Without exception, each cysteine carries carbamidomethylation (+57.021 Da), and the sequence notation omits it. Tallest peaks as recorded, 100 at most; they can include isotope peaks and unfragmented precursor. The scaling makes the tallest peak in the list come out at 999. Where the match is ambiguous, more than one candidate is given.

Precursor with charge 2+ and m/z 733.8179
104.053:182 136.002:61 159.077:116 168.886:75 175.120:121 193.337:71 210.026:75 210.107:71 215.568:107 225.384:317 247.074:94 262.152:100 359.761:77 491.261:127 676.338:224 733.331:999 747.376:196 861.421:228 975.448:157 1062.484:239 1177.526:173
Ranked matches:
  ASMDSNNANATQSR - high, 99%
Precursor mass error: -0.2 ppm | Explained intensity: 41% | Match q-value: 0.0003 | Organism: Saccharomyces cerevisiae | Observed mass: 1465.621 Da
Peak labels: 104.05 (imm M) | 159.08 (b2) | 175.12 (y1) | 247.07 (int. MD) | 262.15 (y2) | 491.26 (y4) | 676.34 (y6) | 747.38 (y7) | 861.42 (y8) | 1177.53 (y11)

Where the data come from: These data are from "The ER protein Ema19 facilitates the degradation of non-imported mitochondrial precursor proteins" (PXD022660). The study covers Chlamydomonas reinhardtii and Saccharomyces cerevisiae. Sample details: material: cell lysate; medium: full medium with 2% glucose; extract: GFP-Trap co-immunoprecipitation, on-bead tryptic digest. Proteins were subjected to digestion with trypsin. These spectra were measured on Q Exactive HF. Processing: isotope clusters collapsed and converted to charge 1; other peaks left as measured.